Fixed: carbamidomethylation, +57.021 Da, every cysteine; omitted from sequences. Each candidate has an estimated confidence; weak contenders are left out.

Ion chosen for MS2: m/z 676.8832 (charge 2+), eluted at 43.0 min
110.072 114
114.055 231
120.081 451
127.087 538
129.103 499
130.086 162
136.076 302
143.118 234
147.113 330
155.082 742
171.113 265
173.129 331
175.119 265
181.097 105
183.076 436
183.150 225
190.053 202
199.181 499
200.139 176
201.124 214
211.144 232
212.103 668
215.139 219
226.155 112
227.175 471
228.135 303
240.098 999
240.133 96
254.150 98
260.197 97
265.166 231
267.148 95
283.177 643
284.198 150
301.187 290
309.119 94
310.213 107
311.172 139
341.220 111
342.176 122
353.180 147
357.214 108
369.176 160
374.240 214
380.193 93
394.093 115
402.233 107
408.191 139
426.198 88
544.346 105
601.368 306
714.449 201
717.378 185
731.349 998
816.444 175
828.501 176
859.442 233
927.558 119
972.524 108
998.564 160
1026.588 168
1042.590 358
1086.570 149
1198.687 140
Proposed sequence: GPGVDVNLGGLNLK [almost certain, 99%]
Modifications: none | Chemical formula: C59H101N17O19 | Calculated mass: 1351.7460 Da | Intensity explained: 40% | Protein match: AHNAK nucleoprotein (AHNAK, A0ABI8ARF9)
Assigned peaks:
mz,ion
127.087,a2
129.103,y1-H2O
130.086,y1-NH3
147.113,y1
155.082,b2
212.103,b3
228.135,int LGG
254.150,int PGV
260.197,y2
283.177,a4
311.172,b4
341.220,int LNL
342.176,int NLGG
357.214,y3-NH3
369.176,int PGVD
374.240,y3
408.191,b5-H2O
426.198,b5
544.346,y5
601.368,y6
714.449,y7
828.501,y8
927.558,y9
1042.590,y10
1198.687,y12
Further peaks fit a co-eluting peptide: ILTPLVSLDTPGK (2+), giving b2 227.175, y3 301.187, y4 402.233, y7 717.378, y8 816.444, y10 1026.588

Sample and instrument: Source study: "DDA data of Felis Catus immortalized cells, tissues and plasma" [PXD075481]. Sample source (organism): Felis catus. Experimental condition: material: brain tissue; health: healthy. Digestion was done with trypsin. Instrument = Q Exactive HF; fragmentation = HCD.